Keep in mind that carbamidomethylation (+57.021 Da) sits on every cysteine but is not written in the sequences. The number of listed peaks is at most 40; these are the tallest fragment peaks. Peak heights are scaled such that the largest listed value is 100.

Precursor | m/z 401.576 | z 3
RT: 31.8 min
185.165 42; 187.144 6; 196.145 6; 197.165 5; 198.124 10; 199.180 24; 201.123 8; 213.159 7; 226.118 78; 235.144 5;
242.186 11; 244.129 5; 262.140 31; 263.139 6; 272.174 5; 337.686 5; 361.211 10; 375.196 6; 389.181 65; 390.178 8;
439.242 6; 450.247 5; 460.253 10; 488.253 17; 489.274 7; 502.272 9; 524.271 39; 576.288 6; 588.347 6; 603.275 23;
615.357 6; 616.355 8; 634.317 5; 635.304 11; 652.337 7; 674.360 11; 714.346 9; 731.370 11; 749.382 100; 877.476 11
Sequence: VLLKPQYVDK
Confidence in the match: 99%
Next best: none
Intensity explained: 77% | Bond coverage: 6 of 9 | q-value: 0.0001 | From protein: Ribonuclease L inhibitor (LMXM_21_0710, E9AV37) | Protein's organism: Leishmania mexicana | Observed mass: 1201.706 Da
Peak assignments: 262.140 (y2); 361.211 (y3); 524.271 (y4); 749.382 (y6); 375.196 (y6++); 877.476 (y7); 439.242 (y7++); 213.159 (b2); 244.129 (y2-H2O); 634.317 (y5-H2O); 635.304 (y5-NH3); 731.370 (y6-H2O); 185.165 (a2); 198.124 (internal-PQ-CO); 226.118 (internal-PQ); 235.144 (internal-YV-CO); 242.186 (internal-LK); 263.139 (internal-YV); 389.181 (internal-PQY); 488.253 (internal-PQYV); 603.275 (internal-PQYVD)

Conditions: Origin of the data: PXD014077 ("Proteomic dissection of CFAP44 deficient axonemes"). Sampled organism(s): Leishmania mexicana MHOM/GT/2001/U1103. Promastigotes extracted with 1% octylglucoside, then 1M NaCl; flagellar skeletons purified by sucrose gradient centrifugation; FASP tryptic digestion; LC-MS/MS on Q Exactive; label-free quantitation (SINQ). Sample conditions: strain: MHOM/GT/2001/U1103 Cas9 T7; material: flagellar skeletons (axonemes) of promastigotes; genotype: parental (Cas9 T7); extract: detergent- and salt-insoluble flagellar skeleton fraction. The digest was prepared with trypsin. Measured on Q Exactive (HCD).